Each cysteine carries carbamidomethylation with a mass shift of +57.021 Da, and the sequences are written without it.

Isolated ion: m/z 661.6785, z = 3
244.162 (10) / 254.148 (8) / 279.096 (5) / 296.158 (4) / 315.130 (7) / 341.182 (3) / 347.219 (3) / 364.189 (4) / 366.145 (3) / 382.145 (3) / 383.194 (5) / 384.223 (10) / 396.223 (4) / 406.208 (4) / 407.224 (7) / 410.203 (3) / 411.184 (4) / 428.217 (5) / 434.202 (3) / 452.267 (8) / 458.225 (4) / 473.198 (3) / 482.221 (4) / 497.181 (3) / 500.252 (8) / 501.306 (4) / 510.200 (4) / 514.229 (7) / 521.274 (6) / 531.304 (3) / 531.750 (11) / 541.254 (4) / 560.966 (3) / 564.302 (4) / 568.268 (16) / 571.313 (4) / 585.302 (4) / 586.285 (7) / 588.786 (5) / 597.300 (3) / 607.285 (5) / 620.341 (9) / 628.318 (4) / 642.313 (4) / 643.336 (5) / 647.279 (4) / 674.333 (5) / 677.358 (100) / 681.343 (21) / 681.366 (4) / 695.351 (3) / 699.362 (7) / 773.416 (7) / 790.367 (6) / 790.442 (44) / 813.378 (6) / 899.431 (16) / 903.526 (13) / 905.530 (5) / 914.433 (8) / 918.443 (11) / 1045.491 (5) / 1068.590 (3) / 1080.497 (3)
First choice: QADIASLMSYLIGVNYPK (almost certain)
Monoisotopic mass: 1982.0183 Da
Precursor error: -2.3 ppm
Explained intensity: 59%
Backbone bonds with an ion: 11 of 17
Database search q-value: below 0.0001
Order not shown by the fragments: Q1-D3, A5-S6, M8-Y10, P17-K18
Peak assignments: 244.16 is y2 | 407.22 is y3 | 521.27 is y4 | 620.34 is y5 | 677.36 is y6 | 790.44 is y7 | 903.53 is y8 | 452.27 is y8++ | 315.13 is b3 | 428.22 is b4 | 586.29 is b6 | 699.36 is b7 | 1080.50 is b10 | 773.42 is y7-NH3 | 410.20 is b4-H2O | 411.18 is b4-NH3 | 482.22 is b5-NH3 | 568.27 is b6-H2O | 681.37 is b7-H2O | 813.38 is b8-NH3 | 899.43 is b9-H2O | 384.22 is internal IGVN | 434.20 is internal GVNY

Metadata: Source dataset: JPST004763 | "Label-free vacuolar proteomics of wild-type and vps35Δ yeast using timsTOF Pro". Taxon: Saccharomyces cerevisiae. Sample details: strain: BY4741; material: isolated vacuoles; genotype: vps35 deletion; time: stationary phase. Protein digestion was performed with trypsin. MS used: timsTOF Pro.